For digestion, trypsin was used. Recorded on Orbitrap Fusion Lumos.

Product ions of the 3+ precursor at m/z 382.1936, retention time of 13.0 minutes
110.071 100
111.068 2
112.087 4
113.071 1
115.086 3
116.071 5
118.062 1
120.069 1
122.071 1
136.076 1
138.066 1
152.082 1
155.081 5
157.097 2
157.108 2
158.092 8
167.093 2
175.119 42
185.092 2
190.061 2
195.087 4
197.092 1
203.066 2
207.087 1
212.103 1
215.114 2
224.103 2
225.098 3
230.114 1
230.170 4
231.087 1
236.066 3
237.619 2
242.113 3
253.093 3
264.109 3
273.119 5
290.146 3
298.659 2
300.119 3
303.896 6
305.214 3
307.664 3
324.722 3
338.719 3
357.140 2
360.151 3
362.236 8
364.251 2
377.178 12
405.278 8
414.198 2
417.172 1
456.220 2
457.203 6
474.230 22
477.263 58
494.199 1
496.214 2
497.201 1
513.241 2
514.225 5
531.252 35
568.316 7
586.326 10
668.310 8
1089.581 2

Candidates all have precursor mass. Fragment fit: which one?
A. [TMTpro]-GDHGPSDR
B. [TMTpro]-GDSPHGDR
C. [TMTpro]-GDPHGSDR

[TMTpro]-GDHGPSDR, option A. Matched b and y ions stand at 10 for A, 5 for B and 6 for C.

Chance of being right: 0.99
Assigned peaks:
- H immonium, 110.071
- b2, 477.263
- y1, 175.119
- y5, 531.252
- y4, 474.230
- y3, 377.178
- a3, 586.326
- b1, 362.236
- y1-NH3, 158.092
- y6, 668.310
- y4-NH3, 457.203
- y5-NH3, 514.225
- y2-NH3, 273.119
- internal GP, 155.081
- internal HG, 195.087
- R-NH3 immonium, 112.087
- tag ion, 305.214
- internal DH, 253.093
- internal GPS, 242.113
- y2, 290.146
- y3-NH3, 360.151
- b3(2+), 307.664
- internal PSD, 300.119
- internal DH-CO, 225.098
- internal PS, 185.092
- y4-H2O, 456.220
- b3-H2O(2+), 298.659
- internal HG-CO, 167.093
- internal PS-CO, 157.097
- internal GPSD, 357.140
- y5-H2O, 513.241
- y4(2+), 237.619
- internal GPS-H2O, 224.103
- y1-H2O, 157.108
- internal SD, 203.066